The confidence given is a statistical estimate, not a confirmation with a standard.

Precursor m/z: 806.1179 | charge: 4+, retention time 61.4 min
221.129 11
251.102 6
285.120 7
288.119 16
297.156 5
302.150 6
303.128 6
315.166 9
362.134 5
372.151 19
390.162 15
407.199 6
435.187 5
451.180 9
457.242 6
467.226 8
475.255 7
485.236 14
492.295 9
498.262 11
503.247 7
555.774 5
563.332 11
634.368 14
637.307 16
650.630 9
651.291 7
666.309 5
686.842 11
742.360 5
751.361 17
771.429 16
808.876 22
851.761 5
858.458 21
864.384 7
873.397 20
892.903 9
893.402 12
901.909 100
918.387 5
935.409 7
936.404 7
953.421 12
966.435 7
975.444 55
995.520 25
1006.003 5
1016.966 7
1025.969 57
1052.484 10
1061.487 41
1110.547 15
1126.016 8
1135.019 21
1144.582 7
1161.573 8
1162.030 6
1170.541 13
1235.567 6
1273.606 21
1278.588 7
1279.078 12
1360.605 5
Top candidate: STNSLYSEAFATFGEDEVYDHSHAAGFIR
ID confidence: 0.99
Mass error: +1.6 ppm
Matched intensity: 90%
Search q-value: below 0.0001
From protein: Argininosuccinate synthase (argG, Q7MYD8)
Residues: 361-389
Species: Photorhabdus laumondii
Order taken from the database: S1-N3, S7-E8, G26-R29
Peak identities:
| m/z | ion |
|---|---|
| 492.295 | y(4) |
| 563.332 | y(5) |
| 634.368 | y(6) |
| 771.429 | y(7) |
| 858.458 | y(8) |
| 995.520 | y(9) |
| 498.262 | y(9)(2+) |
| 1110.547 | y(10) |
| 555.774 | y(10)(2+) |
| 1273.606 | y(11) |
| 637.307 | y(11)(2+) |
| 686.842 | y(12)(2+) |
| 751.361 | y(13)(2+) |
| 808.876 | y(14)(2+) |
| 873.397 | y(15)(2+) |
| 901.909 | y(16)(2+) |
| 975.444 | y(17)(2+) |
| 650.630 | y(17)(3+) |
| 1025.969 | y(18)(2+) |
| 1061.487 | y(19)(2+) |
| 1135.019 | y(20)(2+) |
| 1170.541 | y(21)(2+) |
| 1278.588 | y(23)(2+) |
| 303.128 | b(3) |
| 390.162 | b(4) |
| 503.247 | b(5) |
| 666.309 | b(6) |
| 953.421 | b(9) |
| 742.360 | y(13)-18(2+) |
| 892.903 | y(16)-18(2+) |
| 893.402 | y(16)-17(2+) |
| 966.435 | y(17)-18(2+) |
| 1016.966 | y(18)-18(2+) |
| 1052.484 | y(19)-18(2+) |
| 1126.016 | y(20)-18(2+) |
| 1162.030 | y(21)-17(2+) |
| 285.120 | b(3)-18 |
| 372.151 | b(4)-18 |
| 485.236 | b(5)-18 |
| 935.409 | b(9)-18 |
| 936.404 | b(9)-17 |
| 475.255 | a(5) |
| 251.102 | int YS |
| 288.119 | int SEA |
| 297.156 | int NSL-18 |
| 315.166 | int NSL |
| 435.187 | int SEAF |
| 451.180 | int YSEA |
| 467.226 | int FATF |
| 1279.078 | y(23)(2+) M+1 |

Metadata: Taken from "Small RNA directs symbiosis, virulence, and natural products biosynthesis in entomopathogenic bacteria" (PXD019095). The sample originates from Photorhabdus laumondii. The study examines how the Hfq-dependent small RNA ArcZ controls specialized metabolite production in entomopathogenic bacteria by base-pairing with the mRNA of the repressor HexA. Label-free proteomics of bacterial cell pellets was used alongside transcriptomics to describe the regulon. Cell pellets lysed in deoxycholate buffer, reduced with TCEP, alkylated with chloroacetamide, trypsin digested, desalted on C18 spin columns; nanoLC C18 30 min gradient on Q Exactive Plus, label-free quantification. enzyme=trypsin.